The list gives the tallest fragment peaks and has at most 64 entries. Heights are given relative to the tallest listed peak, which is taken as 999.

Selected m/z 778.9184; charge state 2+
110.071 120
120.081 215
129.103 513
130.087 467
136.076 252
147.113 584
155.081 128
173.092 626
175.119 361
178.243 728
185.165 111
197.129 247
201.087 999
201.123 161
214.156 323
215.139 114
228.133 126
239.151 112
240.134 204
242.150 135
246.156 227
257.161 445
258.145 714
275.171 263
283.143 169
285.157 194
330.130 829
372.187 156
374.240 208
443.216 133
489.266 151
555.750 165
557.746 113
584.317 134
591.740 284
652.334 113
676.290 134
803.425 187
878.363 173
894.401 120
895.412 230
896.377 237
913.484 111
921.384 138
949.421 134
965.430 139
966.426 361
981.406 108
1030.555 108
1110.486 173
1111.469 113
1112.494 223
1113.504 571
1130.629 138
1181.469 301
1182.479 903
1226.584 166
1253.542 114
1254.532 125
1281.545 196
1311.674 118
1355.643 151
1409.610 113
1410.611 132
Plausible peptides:
* GLNLENISGNADVIK [90%]
Calculated monoisotopic mass: 1555.8206 Da; Precursor mass error: +1.1 ppm; Stretches of unproven order: G1-N3, L4-E5, N6-I7, S8-I14
Peak identities: [(129.103, "y1-18"), (130.087, "y1-17"), (147.113, "y1"), (257.161, "a3"), (285.157, "b3"), (803.425, "y8"), (1030.555, "y10")]

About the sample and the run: Sample from Moorella thermoacetica ATCC 39073. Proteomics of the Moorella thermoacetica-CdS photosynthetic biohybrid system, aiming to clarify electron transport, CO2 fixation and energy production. Experimental condition: strain: ATCC 39073. The proteins were cleaved with trypsin. Fragmentation: HCD; instrument: Orbitrap Fusion Lumos.